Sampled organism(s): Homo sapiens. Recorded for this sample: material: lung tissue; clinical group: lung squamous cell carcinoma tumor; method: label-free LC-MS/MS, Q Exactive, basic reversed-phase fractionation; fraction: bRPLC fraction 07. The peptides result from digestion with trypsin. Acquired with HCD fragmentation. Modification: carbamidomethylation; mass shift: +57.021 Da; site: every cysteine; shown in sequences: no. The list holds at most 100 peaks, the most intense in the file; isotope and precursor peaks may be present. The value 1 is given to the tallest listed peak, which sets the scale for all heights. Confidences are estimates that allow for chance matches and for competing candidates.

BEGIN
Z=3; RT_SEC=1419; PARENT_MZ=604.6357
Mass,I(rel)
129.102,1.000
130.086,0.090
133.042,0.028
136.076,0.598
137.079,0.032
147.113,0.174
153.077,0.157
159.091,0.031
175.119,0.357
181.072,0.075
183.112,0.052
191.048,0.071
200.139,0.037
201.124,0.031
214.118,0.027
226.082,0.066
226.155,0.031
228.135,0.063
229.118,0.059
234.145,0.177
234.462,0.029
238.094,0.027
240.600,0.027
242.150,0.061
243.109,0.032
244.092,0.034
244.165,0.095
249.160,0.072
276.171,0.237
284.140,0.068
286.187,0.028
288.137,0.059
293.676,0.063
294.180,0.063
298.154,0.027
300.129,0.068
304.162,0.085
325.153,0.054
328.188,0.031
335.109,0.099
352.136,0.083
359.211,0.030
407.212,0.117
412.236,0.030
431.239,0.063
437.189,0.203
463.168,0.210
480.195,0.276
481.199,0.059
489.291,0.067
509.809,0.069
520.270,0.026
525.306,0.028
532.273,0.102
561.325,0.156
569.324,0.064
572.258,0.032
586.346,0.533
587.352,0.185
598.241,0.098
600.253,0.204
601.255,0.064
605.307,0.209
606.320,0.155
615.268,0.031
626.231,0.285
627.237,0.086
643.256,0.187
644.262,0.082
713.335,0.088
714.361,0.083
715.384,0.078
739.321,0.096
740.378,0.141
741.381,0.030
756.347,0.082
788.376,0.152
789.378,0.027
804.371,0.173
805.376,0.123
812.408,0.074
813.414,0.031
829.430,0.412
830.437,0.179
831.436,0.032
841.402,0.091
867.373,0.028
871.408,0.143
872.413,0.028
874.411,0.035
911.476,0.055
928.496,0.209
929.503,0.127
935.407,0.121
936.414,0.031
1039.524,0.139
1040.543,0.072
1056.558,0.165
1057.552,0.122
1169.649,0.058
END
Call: [Carbamyl]-HGNQYIQVNEPWKR (0.99)
Formula: C80H118N26O23
Error: -0.6 ppm
Share of listed intensity explained: 53%
Protein match: Methionine--tRNA ligase, cytoplasmic (MARS1, P56192)
Order not shown by the fragments: W12-K13
Peak assignments: Imm-Y at 136.08 | y4 at 586.35 | y6 at 829.43 | y1 at 175.12 | b5-NH3 at 626.23 | b4 at 480.20 | b4-NH3 at 463.17 | y7 at 928.50 | b5 at 643.26 | y4 iso1 at 587.35 | y6 iso1 at 830.44 | y8 at 1056.56 | a1 at 153.08 | y8-NH3 at 1039.52 | y7 iso1 at 929.50 | y8 iso1 at 1057.55 | b3-NH3 at 335.11 | b6-NH3 at 739.32 | b5-NH3 iso1 at 627.24 | b3 at 352.14 | b6 at 756.35 | b5 iso1 at 644.26 | y5 at 715.38 | b1 at 181.07 | y6-NH3 at 812.41 | GNQ internal at 300.13 | PW internal at 284.14 | y3 at 489.29 | NE-H2O internal at 226.08 | y4-NH3 at 569.32 | y4 2+ at 293.68 | QV internal at 228.14 | IQ internal at 242.15 | b4 iso1 at 481.20 | y9 at 1169.65 | y7-NH3 at 911.48 | QV-CO internal at 200.14 | NE internal at 244.09 | NQ internal at 243.11 | y6 iso2 at 831.44 | Imm-Y iso1 at 137.08 | y6-NH3 iso1 at 813.41 | Imm-W at 159.09 | PWK internal at 412.24 | y2-NH3 at 286.19 | b7-NH3 at 867.37 | b4 2+ at 240.60 | b2 at 238.09 | VN internal at 214.12 | y8-NH3 2+ at 520.27